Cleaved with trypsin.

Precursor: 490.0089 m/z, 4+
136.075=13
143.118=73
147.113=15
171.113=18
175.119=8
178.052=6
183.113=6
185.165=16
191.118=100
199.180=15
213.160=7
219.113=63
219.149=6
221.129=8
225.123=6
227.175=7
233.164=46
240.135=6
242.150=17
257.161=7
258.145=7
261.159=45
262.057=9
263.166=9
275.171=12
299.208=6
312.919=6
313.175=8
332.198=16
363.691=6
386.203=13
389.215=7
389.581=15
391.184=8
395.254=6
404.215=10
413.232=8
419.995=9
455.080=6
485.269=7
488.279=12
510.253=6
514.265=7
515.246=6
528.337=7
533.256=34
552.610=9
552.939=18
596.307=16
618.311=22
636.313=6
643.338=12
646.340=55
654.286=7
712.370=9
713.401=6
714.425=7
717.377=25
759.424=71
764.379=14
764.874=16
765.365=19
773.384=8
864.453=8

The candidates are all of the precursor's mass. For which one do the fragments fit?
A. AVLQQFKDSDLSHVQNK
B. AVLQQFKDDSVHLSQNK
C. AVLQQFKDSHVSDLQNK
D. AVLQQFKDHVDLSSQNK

It is A, AVLQQFKDSDLSHVQNK.

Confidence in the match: 0.99
Ion assignments: 143.118 (a2), 147.113 (y1), 171.113 (b2), 261.159 (y2), 313.175 (y5^2), 389.215 (y3), 413.232 (y7^2), 488.279 (y4), 514.265 (y9^2), 596.307 (y15^3), 712.370 (y6), 764.379 (y13-18^2), 764.874 (y13-17^2), 773.384 (y13^2)